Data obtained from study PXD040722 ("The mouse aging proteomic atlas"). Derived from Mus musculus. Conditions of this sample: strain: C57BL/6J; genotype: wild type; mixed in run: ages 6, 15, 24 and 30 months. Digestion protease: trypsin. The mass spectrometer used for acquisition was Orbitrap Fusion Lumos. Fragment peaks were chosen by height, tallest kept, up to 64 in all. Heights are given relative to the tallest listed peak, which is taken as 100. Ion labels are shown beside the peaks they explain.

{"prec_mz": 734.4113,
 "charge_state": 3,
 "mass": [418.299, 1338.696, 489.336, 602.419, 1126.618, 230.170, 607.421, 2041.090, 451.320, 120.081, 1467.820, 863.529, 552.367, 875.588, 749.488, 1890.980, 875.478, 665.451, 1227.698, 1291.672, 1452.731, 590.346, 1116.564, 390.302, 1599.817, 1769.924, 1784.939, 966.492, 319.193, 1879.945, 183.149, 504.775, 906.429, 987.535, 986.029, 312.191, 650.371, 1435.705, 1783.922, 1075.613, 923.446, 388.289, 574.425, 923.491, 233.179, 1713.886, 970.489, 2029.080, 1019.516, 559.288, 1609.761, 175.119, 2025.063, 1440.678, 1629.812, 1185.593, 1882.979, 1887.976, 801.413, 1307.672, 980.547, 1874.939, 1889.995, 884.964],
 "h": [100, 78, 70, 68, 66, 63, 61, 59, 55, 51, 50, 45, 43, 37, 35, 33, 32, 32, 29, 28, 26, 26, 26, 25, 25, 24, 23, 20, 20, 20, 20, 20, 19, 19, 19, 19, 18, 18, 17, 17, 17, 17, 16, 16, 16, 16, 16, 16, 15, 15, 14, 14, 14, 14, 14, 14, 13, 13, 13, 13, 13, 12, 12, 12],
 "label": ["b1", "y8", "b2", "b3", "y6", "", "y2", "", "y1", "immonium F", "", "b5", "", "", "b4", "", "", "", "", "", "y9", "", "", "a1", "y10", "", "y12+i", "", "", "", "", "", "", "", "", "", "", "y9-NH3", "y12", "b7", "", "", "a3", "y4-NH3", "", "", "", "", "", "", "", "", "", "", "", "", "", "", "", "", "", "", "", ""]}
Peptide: (+304.21)-LALFNPDVSW(+31.99)DRK(+304.21) (prob. 85%) / something unlisted (prob. 15%)
Modifications: a TMTpro tag on the N-terminus, dioxidation on W10 and a TMTpro tag on K13; Mass error: -0.8 ppm; Cleavages seen: 8 of 12; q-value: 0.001; From protein: Cytochrome c oxidase subunit NDUFA4 (Ndufa4, Q62425); Residues: 36-48; Species: Mus musculus; Neutral mass: 2200.212 Da; Order not shown by the fragments: P6-D7, V8-D11